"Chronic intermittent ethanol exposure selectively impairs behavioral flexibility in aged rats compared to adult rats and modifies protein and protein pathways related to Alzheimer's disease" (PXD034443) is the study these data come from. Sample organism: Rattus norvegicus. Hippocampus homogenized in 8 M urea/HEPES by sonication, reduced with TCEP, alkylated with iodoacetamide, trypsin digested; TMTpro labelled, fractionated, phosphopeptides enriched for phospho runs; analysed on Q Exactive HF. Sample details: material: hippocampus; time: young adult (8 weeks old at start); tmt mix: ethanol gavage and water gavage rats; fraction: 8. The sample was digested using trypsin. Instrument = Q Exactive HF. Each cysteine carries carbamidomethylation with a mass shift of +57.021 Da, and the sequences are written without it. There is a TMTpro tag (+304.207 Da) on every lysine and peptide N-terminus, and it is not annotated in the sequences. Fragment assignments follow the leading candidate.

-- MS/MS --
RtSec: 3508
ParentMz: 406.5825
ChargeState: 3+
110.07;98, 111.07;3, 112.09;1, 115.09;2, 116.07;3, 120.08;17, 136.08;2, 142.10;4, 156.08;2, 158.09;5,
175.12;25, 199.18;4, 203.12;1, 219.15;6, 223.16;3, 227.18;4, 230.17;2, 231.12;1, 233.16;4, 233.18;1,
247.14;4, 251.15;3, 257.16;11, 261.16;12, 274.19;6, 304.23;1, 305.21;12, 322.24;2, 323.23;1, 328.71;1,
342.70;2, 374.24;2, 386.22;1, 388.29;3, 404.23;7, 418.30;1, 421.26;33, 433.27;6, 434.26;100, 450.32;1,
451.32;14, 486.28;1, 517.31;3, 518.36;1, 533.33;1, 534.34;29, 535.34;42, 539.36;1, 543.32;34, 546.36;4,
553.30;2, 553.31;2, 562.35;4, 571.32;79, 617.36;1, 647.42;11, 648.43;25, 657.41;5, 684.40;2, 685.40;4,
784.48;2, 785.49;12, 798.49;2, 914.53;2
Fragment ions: y1+ 175.12, y2+ 274.19, y3+ 421.26, y4+ 534.34, y5+ 647.42, y6+ 784.48, b1+ 434.26, b2+ 571.32, b3+ 684.40, b3++ 342.70, y1-NH3+ 158.09, y2-NH3+ 257.16, y3-NH3+ 404.23, y4-NH3+ 517.31, b2-H2O+ 553.31, a2+ 543.32, internal-LL-CO 199.18, internal-FV-CO 219.15, internal-HL-CO 223.16, internal-LL 227.18, internal-LF-CO 233.16, internal-FV 247.14, internal-HL 251.15, internal-LF 261.16, internal-LLF 374.24, Imm-H 110.07, Imm-R-NH3 112.09, Imm-F 120.08, tag ion 305.21
Peptide: EHLLFVR
Confidence in the match: very high
Other possibilities: none
Formula: C51[13C]7H93N13[15N]2O13 | Share of listed intensity explained: 76% | Backbone bonds with an ion: 6 of 6 | Taxon: Rattus norvegicus | Order taken from the database: none